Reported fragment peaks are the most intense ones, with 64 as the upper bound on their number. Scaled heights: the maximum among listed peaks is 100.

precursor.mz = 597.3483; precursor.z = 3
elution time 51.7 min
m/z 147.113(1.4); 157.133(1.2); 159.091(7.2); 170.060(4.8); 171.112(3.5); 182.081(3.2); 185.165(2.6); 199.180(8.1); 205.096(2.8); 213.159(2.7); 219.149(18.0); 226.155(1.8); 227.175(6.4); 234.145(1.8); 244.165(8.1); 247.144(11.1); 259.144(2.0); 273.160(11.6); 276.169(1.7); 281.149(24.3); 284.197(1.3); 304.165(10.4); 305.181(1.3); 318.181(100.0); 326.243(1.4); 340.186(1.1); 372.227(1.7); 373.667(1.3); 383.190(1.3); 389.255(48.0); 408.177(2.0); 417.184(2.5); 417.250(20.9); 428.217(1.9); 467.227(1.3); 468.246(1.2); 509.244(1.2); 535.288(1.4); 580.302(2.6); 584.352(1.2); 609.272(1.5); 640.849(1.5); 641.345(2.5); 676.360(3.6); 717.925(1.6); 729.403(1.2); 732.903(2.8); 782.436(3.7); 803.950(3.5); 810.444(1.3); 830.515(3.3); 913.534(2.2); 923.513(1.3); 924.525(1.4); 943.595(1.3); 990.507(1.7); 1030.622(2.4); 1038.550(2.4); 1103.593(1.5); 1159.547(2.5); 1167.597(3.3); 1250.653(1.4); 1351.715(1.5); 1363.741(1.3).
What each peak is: 147.11 [y1 +K] | 234.15 [y2 +S] | 305.18 [y3 +A] | 468.25 [y4 +Y] | 810.44 [y7 +KDV] | 923.51 [y8 +L] | 1038.55 [y9 +D] | 1167.60 [y10 +E] | 640.85 [y11 2+ +L] | 1351.72 [y12 +A] | 676.36 [y12 2+] | 732.90 [y13 2+ +L] | 782.44 [y14 2+ +V] | 227.18 [b2 +IL] | 326.24 [b3 +V] | 199.18 [a2]
Ranking:
- ILVLALEDLKDVYASK (prob. 0.90)
Modifications: none | Molecular formula: C83H140N18O25 | Protein: Pre-mRNA-splicing factor 8 (PRP8, P33334) | Protein positions: 911-926 | Protein's organism: Saccharomyces cerevisiae | Measured neutral mass: 1789.023 Da | Order not shown by the fragments: K10-V12

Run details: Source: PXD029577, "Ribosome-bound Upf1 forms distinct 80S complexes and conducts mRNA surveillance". The biological source of the sample is Saccharomyces cerevisiae. Conditions of this sample: method: Orbitrap Fusion Lumos, C-terminal FLAG tag dataset. Proteins were proteolysed with trypsin.